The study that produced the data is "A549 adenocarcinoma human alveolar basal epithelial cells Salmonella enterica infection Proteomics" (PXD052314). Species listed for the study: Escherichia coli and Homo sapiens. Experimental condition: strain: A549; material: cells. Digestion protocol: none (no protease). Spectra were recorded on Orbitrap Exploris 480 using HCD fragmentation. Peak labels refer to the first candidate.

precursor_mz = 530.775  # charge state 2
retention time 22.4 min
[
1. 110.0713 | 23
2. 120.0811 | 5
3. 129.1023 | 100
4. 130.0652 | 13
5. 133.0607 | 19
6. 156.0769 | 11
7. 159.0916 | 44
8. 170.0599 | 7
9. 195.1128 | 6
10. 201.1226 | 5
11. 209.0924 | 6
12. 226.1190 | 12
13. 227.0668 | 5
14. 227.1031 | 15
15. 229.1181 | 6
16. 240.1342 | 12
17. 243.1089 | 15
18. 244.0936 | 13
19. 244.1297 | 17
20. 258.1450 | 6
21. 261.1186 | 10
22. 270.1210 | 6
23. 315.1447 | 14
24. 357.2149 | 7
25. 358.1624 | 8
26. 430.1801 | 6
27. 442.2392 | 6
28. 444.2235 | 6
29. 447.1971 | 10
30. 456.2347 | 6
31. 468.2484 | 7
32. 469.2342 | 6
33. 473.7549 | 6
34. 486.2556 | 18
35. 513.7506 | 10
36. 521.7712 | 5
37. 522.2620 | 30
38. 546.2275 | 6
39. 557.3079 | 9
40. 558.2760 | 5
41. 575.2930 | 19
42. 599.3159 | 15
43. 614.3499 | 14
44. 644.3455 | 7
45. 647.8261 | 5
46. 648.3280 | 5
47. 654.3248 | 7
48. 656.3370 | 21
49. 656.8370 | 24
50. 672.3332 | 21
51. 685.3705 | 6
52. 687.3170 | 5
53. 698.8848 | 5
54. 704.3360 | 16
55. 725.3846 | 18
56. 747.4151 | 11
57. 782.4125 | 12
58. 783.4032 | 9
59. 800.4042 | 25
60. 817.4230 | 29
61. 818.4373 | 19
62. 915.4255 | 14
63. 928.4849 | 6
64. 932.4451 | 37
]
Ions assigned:
133.0607	y1
261.1186	y2
447.1971	y3
575.2930	y4
704.3360	y5
817.4230	y6
932.4451	y7
244.1297	b2
357.2149	b3
486.2556	b4
614.3499	b5
928.4849	b7
243.1089	y2-H2O
244.0936	y2-NH3
687.3170	y5-NH3
915.4255	y7-NH3
226.1190	b2-H2O
227.1031	b2-NH3
468.2484	b4-H2O
469.2342	b4-NH3
782.4125	b6-H2O
783.4032	b6-NH3
456.2347	b7-NH3 2+
521.7712	precursor-H2O 2+
522.2620	precursor-NH3 2+
201.1226	int. DL-CO
229.1181	int. DL
240.1342	int. EK-H2O
258.1450	int. EK
315.1447	int. WQ
358.1624	int. DLE
444.2235	int. EKW
557.3079	int. LEKW
159.0916	imm. W
Possible identities:
#1 KDLEKWQN, probability 99%
Mods: none | Molecular formula: C47H73N13O15 | Calculated monoisotopic mass: 1059.5349 Da | Intensity explained: 53% | Source protein: Small ribosomal subunit protein uS8 (RPS15A, P62244) | Residues: 84-91 | Species: Homo sapiens | Residues whose order the peaks leave open: none